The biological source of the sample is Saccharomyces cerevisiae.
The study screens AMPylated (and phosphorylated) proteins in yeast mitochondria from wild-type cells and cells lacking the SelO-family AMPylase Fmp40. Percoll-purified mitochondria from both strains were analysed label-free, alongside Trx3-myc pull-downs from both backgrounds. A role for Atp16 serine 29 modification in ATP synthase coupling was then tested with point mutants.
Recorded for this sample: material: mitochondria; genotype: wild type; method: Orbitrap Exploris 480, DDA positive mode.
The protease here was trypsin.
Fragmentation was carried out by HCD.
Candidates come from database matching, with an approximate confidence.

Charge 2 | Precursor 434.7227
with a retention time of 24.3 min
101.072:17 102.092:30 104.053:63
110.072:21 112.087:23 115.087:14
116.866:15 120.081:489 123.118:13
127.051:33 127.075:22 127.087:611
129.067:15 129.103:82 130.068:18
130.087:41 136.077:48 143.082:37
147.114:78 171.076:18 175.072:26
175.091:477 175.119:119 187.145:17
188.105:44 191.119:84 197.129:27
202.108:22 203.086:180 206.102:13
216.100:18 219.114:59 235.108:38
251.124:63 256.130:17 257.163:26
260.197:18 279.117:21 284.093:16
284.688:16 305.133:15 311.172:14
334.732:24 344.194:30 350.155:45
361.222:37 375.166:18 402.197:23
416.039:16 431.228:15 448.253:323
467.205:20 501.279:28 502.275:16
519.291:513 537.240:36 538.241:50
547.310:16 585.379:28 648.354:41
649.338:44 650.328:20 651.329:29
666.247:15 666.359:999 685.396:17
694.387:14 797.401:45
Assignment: AMFASSVR
ID confidence: 99%
Mods: none
Elemental formula: C37H61N11O11S
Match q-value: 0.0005
Measured neutral mass: 867.431 Da
Ion assignments: 175.12 (y1 +R), 361.22 (y3 +SV), 448.25 (y4 +S), 519.29 (y5 +A), 666.36 (y6 +F), 797.40 (y7 +M), 203.09 (b2 +AM), 350.16 (b3 +F), 257.16 (y2-17), 344.19 (y3-17), 431.23 (y4-17), 501.28 (y5-18), 648.35 (y6-18), 649.34 (y6-17), 175.09 (a2), 175.07 (internal SS), 191.12 (internal FA-28), 219.11 (internal FA), 251.12 (internal MF-28), 279.12 (internal MF), 104.05 (M immonium), 112.09 (R-17 immonium), 120.08 (F immonium)